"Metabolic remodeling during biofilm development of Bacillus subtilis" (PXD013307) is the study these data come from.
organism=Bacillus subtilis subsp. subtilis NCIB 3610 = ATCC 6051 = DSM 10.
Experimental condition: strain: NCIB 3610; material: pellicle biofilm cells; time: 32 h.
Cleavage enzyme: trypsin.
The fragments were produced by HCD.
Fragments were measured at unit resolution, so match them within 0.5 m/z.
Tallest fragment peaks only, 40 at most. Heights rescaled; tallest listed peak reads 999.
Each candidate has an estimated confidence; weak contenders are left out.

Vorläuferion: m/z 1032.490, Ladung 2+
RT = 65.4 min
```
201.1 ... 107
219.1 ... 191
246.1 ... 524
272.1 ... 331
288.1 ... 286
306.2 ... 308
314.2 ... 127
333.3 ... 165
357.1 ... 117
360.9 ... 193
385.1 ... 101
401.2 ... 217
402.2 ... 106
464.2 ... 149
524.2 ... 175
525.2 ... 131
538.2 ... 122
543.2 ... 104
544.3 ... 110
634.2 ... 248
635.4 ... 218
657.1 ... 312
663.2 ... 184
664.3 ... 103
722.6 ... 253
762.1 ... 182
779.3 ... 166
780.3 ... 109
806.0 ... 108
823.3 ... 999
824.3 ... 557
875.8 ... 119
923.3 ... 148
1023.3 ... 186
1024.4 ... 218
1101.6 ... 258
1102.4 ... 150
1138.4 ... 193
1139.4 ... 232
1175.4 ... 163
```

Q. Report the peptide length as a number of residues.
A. Its length is 18 residues.

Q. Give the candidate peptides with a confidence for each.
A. AFSLFNVFDTVPSDYDAR
Confidence: very high, 99%
Other contenders: -

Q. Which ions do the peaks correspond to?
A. 201.1 b2-H2O+, 219.1 b2+, 246.1 y2+, 288.1 b3-H2O+, 306.2 b3+, 401.2 b4-H2O+, 524.2 y4+, 538.2 a5+, 663.2 b6-NH3+, 664.3 b6-NH3+ M+1, 779.3 b7+, 780.3 b7+ M+1, 823.3 y7+, 824.3 y7+ M+1, 923.3 y16++, 1024.4 b9-NH3+, 1138.4 y10+

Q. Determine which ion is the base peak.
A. m/z 823.3 = y7+; the last 7 residues (PSDYDAR), charge 1+.

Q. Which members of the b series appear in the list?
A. b2, b3 and b7.

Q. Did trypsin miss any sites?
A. Zero.

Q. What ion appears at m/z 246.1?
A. m/z 246.1 corresponds to y2+, i.e. the last 2 residues (AR), charge 1+.